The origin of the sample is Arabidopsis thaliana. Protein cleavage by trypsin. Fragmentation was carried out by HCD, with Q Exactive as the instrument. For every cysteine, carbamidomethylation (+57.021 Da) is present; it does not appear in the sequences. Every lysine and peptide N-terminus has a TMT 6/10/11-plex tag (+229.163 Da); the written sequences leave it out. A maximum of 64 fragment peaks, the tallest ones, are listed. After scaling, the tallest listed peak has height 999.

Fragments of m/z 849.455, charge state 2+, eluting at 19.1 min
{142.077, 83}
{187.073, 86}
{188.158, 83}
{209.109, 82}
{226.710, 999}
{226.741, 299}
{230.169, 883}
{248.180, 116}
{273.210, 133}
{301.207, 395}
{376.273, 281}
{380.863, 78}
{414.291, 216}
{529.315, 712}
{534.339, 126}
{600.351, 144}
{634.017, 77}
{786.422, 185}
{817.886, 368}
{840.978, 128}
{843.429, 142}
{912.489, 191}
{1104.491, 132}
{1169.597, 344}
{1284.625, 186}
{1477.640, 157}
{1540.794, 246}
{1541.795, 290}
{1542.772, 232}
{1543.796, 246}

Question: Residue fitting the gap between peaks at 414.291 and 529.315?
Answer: Peak-to-peak difference 115.024; matches aspartate (D), residue mass 115.027.

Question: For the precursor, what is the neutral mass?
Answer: Multiplying (m/z − 1.00728) by 2 gives a neutral mass of 1696.895 Da.

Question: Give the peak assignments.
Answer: y1 +K (376.273) | y3 +SA (534.339) | y7 (912.489) | y10 +AGE (1169.597) | y11 +D (1284.625) | b1 +A (301.207) | b2 +L (414.291) | b3 +D (529.315) | b4 +A (600.351) | b6 +GE (786.422) | b7 +G (843.429) | a1 (273.210) | DA internal (187.073) | tag ion (230.169)

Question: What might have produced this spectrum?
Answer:
1. ALDAGEGFSSSAK, 0.99